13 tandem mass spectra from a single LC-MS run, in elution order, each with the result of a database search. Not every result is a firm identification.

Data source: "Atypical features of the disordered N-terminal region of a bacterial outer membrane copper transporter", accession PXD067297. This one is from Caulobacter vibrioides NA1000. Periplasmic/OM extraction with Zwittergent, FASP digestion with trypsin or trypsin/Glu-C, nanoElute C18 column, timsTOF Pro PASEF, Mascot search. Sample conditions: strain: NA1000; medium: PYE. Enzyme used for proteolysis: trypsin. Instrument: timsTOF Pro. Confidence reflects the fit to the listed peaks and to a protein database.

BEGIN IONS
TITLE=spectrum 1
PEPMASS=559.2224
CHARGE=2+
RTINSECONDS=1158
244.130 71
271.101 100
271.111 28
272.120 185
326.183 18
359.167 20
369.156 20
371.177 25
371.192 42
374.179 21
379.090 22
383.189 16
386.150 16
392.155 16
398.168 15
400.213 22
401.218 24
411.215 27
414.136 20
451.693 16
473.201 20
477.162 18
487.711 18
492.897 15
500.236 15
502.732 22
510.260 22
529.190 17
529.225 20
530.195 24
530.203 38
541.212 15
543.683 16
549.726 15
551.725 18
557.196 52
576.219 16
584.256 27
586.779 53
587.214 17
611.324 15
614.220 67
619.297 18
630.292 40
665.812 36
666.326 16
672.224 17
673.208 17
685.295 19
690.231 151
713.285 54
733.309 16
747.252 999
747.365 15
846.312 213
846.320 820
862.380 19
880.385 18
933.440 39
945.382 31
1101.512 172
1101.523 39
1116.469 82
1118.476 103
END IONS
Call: DGVVGC(cam)C(cam)VHD, 99%
Precursor error: -2.3 ppm; Intensity explained: 60%; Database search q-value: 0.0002; Specificity: one end was not made by the enzyme
Marked peaks: y2 at 271.10; y4 at 530.20; y5 at 690.23; y6 at 747.25; y7 at 846.32; y8 at 945.38; y8^2 at 473.20; b3 at 272.12; b4 at 371.19; y5-H2O at 672.22; a3 at 244.13; C(cam)C(cam)VH internal at 557.20

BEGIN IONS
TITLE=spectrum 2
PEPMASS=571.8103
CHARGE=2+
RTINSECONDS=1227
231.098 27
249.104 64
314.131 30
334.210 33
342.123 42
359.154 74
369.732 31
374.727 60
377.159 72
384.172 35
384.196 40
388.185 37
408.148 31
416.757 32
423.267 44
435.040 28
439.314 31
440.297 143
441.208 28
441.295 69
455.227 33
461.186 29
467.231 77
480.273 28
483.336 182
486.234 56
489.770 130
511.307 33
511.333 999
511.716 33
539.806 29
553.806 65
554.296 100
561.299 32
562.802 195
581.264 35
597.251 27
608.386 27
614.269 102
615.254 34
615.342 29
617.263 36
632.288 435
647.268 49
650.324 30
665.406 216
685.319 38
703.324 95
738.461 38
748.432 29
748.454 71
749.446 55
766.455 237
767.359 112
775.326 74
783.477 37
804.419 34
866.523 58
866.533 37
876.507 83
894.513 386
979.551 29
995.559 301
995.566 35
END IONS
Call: RAVLAPGTQTE, 99%
Precursor error: -2.7 ppm; Intensity explained: 63%; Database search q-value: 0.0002; Specificity: one end was not made by the enzyme
Marked peaks: y2 at 249.10; y6 at 632.29; y7 at 703.32; b4 at 440.30; b5 at 511.33; b6 at 608.39; b7 at 665.41; b8 at 766.46; b9 at 894.51; b10 at 995.57; y2-H2O at 231.10; y3-H2O at 359.15; y4-NH3 at 461.19; y6-NH3 at 615.25; y7-H2O at 685.32; b4-NH3 at 423.27; b8-H2O^2 at 374.73; b9-H2O at 876.51; b10-NH3^2 at 489.77; a5 at 483.34; a8 at 738.46; a9 at 866.52; parent-H2O^2 at 562.80

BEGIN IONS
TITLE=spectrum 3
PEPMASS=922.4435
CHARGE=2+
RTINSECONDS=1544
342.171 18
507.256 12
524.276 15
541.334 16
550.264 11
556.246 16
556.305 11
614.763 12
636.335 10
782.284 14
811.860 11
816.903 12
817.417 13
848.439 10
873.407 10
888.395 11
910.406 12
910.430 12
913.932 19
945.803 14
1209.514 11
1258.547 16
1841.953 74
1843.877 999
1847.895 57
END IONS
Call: VNGAVTITDSAAASATTAGK with a potassium ion in place of a proton (+37.956 Da) (unlocalised), 40%; else something unlisted, 60%
Marked peaks: y10 at 848.44; b4 at 342.17; b6-H2O at 524.28; parent-NH3^2 at 913.93; parent at 1843.88

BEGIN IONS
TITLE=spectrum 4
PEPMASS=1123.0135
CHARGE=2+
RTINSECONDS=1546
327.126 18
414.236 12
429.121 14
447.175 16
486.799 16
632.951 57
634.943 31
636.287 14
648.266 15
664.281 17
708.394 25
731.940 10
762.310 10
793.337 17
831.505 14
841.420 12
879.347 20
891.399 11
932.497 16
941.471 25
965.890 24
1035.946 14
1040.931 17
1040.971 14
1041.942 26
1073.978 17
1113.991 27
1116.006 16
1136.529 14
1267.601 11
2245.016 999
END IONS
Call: TC(cam)MATVGAVSNPDHMNQNLGK, 60%; else something unlisted, 40%
Marked peaks: y8 at 941.47; y11 at 1267.60; b6 at 664.28; b9 at 891.40; y4-NH3 at 414.24; y10-NH3 at 1136.53; b20-H2O^2 at 1040.97; a6 at 636.29; parent-H2O^2 at 1113.99; parent at 2245.02

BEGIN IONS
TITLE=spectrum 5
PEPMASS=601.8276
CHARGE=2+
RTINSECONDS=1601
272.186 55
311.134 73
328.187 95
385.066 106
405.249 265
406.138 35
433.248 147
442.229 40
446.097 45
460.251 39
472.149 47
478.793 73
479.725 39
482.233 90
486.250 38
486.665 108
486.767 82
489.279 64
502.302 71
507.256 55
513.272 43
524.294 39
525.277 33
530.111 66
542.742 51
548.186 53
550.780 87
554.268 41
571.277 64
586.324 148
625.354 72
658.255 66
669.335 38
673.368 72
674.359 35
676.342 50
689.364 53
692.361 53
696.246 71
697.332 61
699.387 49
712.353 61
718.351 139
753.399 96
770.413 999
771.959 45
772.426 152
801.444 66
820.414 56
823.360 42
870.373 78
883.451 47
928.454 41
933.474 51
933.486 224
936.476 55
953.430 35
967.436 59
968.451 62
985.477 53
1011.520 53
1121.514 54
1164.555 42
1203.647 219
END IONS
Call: LGVYPSPGVSAR, 85%; else something unlisted, 15%
Precursor error: -4.0 ppm; Intensity explained: 33%; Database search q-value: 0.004; Specificity: one end was not made by the enzyme
Marked peaks: y5 at 489.28; y6 at 586.32; y7 at 673.37; y8 at 770.41; y9 at 933.47; b4 at 433.25; b8-H2O at 753.40; a4 at 405.25

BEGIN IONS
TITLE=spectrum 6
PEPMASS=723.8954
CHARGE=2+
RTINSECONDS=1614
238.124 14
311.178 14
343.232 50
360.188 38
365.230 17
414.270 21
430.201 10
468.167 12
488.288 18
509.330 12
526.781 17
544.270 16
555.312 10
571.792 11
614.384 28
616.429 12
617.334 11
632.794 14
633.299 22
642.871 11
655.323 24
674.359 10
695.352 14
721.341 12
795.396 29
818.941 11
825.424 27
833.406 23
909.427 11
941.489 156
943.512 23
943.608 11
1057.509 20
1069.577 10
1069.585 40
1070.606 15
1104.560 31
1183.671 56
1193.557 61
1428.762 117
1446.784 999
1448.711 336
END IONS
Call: YTIKPDDISAPVK, 85%; else something unlisted, 15%
Precursor error: -0.2 ppm; Intensity explained: 60%; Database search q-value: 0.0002; Specificity: one end was not made by the enzyme
Marked peaks: y3 at 343.23; y4 at 414.27; y6 at 614.38; y9 at 941.49; y10 at 1069.59; b7 at 833.41; b10 at 1104.56; y10-NH3^2 at 526.78; b3-H2O at 360.19; b4-H2O at 488.29; b10-NH3^2 at 544.27; parent at 1446.78

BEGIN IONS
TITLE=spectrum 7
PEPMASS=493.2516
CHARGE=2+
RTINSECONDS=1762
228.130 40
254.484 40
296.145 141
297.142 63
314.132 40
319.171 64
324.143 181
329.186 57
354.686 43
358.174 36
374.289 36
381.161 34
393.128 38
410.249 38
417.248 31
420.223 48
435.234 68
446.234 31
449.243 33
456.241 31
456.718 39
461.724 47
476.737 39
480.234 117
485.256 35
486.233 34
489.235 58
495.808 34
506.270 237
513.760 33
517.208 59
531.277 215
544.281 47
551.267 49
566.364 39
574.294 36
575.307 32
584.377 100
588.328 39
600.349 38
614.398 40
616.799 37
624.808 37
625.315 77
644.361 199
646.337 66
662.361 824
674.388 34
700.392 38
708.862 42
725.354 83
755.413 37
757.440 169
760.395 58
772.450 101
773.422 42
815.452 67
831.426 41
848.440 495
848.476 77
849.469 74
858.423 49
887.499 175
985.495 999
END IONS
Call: HWGVPFSR, 95%
Precursor error: -4.4 ppm; Intensity explained: 46%; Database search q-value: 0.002; Specificity: one end was not made by the enzyme
Marked peaks: y4 at 506.27; y6 at 662.36; y7 at 848.44; b2 at 324.14; b3 at 381.16; b4 at 480.23; parent at 985.50

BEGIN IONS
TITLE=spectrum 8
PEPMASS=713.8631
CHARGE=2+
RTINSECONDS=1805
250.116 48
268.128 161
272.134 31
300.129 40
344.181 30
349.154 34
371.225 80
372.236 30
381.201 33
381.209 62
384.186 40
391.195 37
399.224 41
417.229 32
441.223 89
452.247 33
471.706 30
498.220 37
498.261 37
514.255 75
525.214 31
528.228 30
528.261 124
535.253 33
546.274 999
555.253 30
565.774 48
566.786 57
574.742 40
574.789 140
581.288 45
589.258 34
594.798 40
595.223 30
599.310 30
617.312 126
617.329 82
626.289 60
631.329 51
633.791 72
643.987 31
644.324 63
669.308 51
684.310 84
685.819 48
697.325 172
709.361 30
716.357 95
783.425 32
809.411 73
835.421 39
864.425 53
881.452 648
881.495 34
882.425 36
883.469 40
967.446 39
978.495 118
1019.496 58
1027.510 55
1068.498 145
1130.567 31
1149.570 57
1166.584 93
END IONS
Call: APSQGGAGALAPSTLE, 90%
Precursor error: +1.2 ppm; Intensity explained: 49%; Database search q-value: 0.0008; Specificity: one end was not made by the enzyme
Marked peaks: y5 at 546.27; y6 at 617.31; b4 at 384.19; b8 at 626.29; b9 at 697.33; b11 at 881.45; b12 at 978.50; b14 at 1166.58; y3-H2O at 344.18; y5-H2O at 528.26; y6-H2O at 599.31; y8-H2O at 783.43; b11-NH3 at 864.43; PSTL internal at 399.22

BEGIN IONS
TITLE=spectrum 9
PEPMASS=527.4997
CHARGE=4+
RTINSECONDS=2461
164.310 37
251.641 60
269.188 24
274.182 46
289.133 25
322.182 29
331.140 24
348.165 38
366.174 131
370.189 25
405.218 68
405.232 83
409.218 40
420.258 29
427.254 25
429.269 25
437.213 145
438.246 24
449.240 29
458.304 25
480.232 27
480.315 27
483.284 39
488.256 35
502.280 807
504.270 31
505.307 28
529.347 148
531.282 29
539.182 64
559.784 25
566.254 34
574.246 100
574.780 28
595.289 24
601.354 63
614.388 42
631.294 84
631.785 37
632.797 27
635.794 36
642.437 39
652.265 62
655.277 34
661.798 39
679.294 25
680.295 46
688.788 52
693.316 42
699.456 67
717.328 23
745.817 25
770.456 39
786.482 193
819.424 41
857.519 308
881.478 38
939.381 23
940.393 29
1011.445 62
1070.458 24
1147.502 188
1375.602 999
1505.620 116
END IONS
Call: DIHAWTLGGHGDDMVPMVR, 90%
Precursor error: -3.7 ppm; Intensity explained: 49%; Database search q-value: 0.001; Specificity: one end was not made by the enzyme
Marked peaks: y2 at 274.18; y3 at 405.23; y4 at 502.28; y4^2 at 251.64; y5 at 601.35; y12^2 at 635.79; b3 at 366.17; b4 at 437.21; b13 at 1375.60; b3-H2O at 348.17; b7-H2O at 819.42; b13-H2O^2 at 679.29; a4 at 409.22

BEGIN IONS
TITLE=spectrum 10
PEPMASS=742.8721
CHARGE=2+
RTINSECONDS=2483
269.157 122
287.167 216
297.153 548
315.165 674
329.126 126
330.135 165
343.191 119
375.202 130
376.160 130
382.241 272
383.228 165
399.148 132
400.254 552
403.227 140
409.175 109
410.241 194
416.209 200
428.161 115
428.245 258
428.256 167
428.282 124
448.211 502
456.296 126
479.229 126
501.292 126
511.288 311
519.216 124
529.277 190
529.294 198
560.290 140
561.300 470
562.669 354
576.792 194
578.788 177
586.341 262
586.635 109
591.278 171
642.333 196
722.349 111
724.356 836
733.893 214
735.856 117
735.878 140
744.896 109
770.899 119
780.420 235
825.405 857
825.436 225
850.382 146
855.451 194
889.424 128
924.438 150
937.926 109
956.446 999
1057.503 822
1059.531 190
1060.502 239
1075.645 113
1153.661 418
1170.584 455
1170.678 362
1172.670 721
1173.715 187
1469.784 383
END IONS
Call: GGSLITMTYLGSER, 99%
Precursor error: -3.0 ppm; Intensity explained: 48%; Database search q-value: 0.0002; Specificity: one end was not made by the enzyme
Marked peaks: y4 at 448.21; y5 at 561.30; y6 at 724.36; y7 at 825.41; y8 at 956.45; y9 at 1057.50; y10 at 1170.58; y11^2 at 642.33; b4 at 315.17; b5 at 428.26; b6 at 529.29; b9 at 924.44; y10-H2O^2 at 576.79; b4-H2O at 297.15; b5-H2O at 410.24; b6-H2O at 511.29; a5 at 400.25

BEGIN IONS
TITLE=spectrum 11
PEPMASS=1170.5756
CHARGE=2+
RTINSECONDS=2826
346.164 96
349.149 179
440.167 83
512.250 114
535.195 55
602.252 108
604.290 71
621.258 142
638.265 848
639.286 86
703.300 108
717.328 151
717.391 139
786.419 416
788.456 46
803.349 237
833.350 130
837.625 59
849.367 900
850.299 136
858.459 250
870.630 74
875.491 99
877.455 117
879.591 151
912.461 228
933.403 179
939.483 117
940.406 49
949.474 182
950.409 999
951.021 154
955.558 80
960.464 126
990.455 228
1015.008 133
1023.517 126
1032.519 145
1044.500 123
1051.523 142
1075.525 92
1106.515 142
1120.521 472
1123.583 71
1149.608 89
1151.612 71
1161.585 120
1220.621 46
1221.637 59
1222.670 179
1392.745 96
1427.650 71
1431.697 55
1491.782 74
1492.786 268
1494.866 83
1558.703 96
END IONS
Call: VPGVYVTAAGYAAGITPNPTYEE, 90%
Precursor error: +1.9 ppm; Intensity explained: 39%; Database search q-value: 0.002; Specificity: one end was not made by the enzyme
Marked peaks: y3 at 440.17; y5 at 638.27; y7 at 849.37; y8 at 950.41; y10 at 1120.52; b9 at 858.46; b12 at 1149.61; b13 at 1220.62; b16 at 1491.78; parent-H2O^2 at 1161.59

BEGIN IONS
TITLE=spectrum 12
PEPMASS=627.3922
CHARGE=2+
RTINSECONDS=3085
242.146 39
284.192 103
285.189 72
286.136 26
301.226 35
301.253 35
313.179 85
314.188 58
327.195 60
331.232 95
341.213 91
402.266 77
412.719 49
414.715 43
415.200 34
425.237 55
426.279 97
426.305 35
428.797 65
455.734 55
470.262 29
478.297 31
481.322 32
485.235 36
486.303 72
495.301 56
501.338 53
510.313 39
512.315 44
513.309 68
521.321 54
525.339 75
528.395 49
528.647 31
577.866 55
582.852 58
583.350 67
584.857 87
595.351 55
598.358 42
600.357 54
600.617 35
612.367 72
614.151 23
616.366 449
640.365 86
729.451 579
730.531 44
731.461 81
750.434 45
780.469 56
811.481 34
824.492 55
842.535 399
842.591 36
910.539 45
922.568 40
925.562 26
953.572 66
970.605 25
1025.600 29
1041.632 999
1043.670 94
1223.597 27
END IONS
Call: VIAQLIDVALAK, 99%
Precursor error: -4.5 ppm; Intensity explained: 56%; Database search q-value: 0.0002; Specificity: one end was not made by the enzyme
Marked peaks: y3 at 331.23; y4 at 402.27; y5 at 501.34; y6 at 616.37; y7 at 729.45; y8 at 842.54; y9 at 970.61; y10 at 1041.63; y10^2 at 521.32; y11^2 at 577.87; b3 at 284.19; b5 at 525.34; y6-H2O at 598.36; y9-NH3 at 953.57; y10-H2O^2 at 512.32; QLID internal at 470.26

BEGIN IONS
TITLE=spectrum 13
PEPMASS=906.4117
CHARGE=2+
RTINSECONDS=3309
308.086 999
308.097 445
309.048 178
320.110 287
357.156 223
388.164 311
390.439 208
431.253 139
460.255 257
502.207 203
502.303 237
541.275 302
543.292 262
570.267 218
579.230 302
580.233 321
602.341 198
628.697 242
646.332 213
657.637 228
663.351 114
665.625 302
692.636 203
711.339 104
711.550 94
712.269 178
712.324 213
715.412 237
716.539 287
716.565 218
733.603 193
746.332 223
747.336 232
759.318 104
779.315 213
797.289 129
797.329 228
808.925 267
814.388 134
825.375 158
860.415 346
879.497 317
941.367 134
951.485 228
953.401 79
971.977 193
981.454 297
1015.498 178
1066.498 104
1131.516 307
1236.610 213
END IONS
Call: IC(cam)NNMLLGVSMLGTC(cam)E, 85%; else something unlisted, 15%
Precursor error: +0.1 ppm; Intensity explained: 21%; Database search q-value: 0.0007; Specificity: one end was not made by the enzyme
Marked peaks: y2 at 308.09; y7 at 797.33; y9 at 953.40; y10 at 1066.50; b3 at 388.16; b4 at 502.21; b6 at 746.33; b9 at 1015.50; y7-H2O at 779.32